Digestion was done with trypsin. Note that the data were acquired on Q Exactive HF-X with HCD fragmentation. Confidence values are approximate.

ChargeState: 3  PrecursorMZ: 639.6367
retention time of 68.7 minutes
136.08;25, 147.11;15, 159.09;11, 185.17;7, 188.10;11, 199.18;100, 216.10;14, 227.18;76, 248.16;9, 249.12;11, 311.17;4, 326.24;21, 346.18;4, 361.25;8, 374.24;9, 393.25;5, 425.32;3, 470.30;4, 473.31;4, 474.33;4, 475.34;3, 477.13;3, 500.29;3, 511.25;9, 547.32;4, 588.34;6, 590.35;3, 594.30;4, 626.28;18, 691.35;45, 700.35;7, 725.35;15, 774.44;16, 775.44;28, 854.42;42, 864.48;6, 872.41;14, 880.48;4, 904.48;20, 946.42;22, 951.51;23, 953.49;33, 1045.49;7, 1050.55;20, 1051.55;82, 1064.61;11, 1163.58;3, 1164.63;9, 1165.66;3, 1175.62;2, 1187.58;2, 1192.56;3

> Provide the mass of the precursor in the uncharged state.
The calculation (m/z − 1.00728) × 3 returns 1915.888 Da.

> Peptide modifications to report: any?
The answer is no.

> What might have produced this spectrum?
KELVDDMDVFVDYNSK, 99%

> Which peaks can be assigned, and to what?
imm(Y) (136.08), b8 (946.42), y5 (626.28), y1 (147.11), y6 (725.35), y7 (872.41), y4 (511.25), b9 (1045.49), b6 (700.35), b4 (470.30), b10 (1192.56), internal-DDMD (477.13)
Likely co-fragmented peptide: IIFEANDILTK (2+, m/z 638.86): b2 (227.18), y2 (248.16), y3 (361.25), b3 (374.24), y4 (474.33), y7 (774.44), y9 (1050.55)